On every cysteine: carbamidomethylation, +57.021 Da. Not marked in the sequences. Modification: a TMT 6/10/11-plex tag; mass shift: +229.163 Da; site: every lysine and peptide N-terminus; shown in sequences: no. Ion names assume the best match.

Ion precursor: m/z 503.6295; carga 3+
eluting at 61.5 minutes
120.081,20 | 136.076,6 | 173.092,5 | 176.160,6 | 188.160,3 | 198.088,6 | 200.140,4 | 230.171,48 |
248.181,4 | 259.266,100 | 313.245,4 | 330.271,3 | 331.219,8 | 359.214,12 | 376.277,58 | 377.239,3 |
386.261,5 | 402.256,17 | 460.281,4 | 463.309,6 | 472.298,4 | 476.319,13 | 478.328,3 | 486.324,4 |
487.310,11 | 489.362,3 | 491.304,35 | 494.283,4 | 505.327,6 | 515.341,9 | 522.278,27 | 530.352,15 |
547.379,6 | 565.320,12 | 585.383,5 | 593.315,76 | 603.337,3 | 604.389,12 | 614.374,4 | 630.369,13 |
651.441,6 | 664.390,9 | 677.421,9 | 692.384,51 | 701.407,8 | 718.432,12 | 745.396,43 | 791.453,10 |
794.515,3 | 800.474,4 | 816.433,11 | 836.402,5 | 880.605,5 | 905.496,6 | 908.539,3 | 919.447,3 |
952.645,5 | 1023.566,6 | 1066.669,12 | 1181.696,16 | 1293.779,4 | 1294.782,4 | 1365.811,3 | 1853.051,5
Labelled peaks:
y_1 376.277
y_2 491.304
y_3 604.389
y_4 718.432
b_1 359.214
b_2 522.278
b_3 593.315
b_4 692.384
b_5 791.453
b_6 905.496
y_4-NH3 701.407
y_5-NH3 800.474
a_1 331.219
a_2 494.283
a_3 565.320
a_4 664.390
imm(Y) 136.076
whole tag 230.171
Best hit: EYAVVNLDK
Certainty: high, 99%
Mods: only the fixed ones
Chemical formula: C63[13C]8H115N13[15N]2O20
Mass error: +1.0 ppm
Matched intensity: 48%
Cleavages seen: 8 of 8
Source protein: Large ribosomal subunit protein uL15 (rplO, P19946)
Protein's organism: Bacillus subtilis
Neutral mass: 1507.867 Da
Stretches of unproven order: none

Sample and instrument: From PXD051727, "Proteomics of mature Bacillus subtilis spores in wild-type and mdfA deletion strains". Organism of origin: Bacillus subtilis PY79. Digestion protease: trypsin. The experiment used Orbitrap Fusion as its mass spectrometer.